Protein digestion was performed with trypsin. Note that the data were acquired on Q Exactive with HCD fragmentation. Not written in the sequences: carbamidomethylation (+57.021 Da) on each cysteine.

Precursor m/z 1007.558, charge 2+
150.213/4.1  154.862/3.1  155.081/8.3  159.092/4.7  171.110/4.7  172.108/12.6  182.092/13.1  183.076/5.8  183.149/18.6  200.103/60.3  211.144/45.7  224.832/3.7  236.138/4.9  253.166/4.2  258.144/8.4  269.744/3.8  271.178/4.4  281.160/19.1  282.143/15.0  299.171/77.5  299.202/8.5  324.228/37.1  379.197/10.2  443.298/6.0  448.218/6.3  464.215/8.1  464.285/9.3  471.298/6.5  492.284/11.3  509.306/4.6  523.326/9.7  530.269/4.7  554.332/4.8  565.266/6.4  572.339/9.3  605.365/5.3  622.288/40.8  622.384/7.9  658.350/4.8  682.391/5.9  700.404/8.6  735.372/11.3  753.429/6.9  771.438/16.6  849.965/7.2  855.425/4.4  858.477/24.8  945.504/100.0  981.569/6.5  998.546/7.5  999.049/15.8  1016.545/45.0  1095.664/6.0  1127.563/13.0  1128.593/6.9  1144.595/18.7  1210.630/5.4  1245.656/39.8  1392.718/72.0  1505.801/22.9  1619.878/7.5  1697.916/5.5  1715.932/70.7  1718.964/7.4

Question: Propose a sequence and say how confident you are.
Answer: QAVPLIFTQAPLIGTGMEK
Assignment confidence: high, 99%

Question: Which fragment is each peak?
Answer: a2 at 172.108 | b2-H2O at 182.092 | b2-NH3 at 183.076 | internal PL-CO at 183.149 | b2 at 200.103 | internal PL at 211.144 | y2-H2O at 258.144 | a3 at 271.178 | b3-H2O at 281.160 | b3-NH3 at 282.143 | b3 at 299.171 | internal PLI at 324.228 | b4-NH3 at 379.197 | internal FTQA at 448.218 | y4 at 464.215 | internal PLIF at 471.298 | b5-NH3 at 492.284 | b5 at 509.306 | y5 at 565.266 | b6-NH3 at 605.365 | y6 at 622.288 | b6 at 622.384 | internal PLIFTQ at 700.404 | y7 at 735.372 | y16-NH3++ at 849.965 | y16++ at 858.477 | y9 at 945.504 | p-H2O++ at 998.546 | p-NH3++ at 999.049 | y10 at 1016.545 | y11-NH3 at 1127.563 | y11 at 1144.595 | y12 at 1245.656 | y13 at 1392.718 | y14 at 1505.801 | y16-H2O at 1697.916 | y16 at 1715.932

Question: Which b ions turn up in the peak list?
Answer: b2, b3, b5 and b6.

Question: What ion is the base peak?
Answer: m/z 945.504 is assigned as y9, that is, the last 9 residues (PLIGTGMEK), charge 1+.